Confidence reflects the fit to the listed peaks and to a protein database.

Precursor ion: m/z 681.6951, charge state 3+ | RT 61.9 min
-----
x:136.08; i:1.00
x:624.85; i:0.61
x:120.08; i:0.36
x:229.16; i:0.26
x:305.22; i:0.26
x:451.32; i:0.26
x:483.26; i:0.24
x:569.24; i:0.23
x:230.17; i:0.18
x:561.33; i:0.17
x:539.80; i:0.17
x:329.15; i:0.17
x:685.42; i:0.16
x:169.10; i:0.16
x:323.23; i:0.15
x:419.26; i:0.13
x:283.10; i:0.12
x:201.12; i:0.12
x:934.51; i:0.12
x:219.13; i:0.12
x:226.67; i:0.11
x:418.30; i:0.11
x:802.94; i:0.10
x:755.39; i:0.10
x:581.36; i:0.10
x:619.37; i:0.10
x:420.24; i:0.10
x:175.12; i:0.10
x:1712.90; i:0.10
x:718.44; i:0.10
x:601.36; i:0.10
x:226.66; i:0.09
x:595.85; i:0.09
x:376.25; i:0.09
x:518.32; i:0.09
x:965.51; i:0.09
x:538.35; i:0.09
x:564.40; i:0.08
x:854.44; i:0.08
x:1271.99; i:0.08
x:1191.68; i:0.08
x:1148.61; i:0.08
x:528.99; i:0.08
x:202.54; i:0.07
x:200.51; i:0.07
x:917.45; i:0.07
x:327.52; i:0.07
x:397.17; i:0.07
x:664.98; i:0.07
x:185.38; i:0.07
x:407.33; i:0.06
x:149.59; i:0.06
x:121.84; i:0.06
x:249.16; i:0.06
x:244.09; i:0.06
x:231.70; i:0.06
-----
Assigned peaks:
y2 +LS: 219.13
b5: 965.51
b5++: 483.26
b6++ +L: 539.80
b7 +I: 1191.68
b8++ +G: 624.85
b11++ +IQD: 802.94
y2-H2O: 201.12
F immonium: 120.08
Y immonium: 136.08
cleaved tag: 305.22
Proposed peptide: (tmtpro)-RNDFQLIGIQDGYLS (65%)
Measured neutral mass: 2042.063 Da

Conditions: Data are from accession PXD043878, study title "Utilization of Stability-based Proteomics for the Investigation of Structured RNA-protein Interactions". Organism: Homo sapiens. Conditions of this sample: strain: LNCaP; material: nuclear lysate. Enzyme: trypsin. Instrument: Orbitrap Exploris 480, HCD.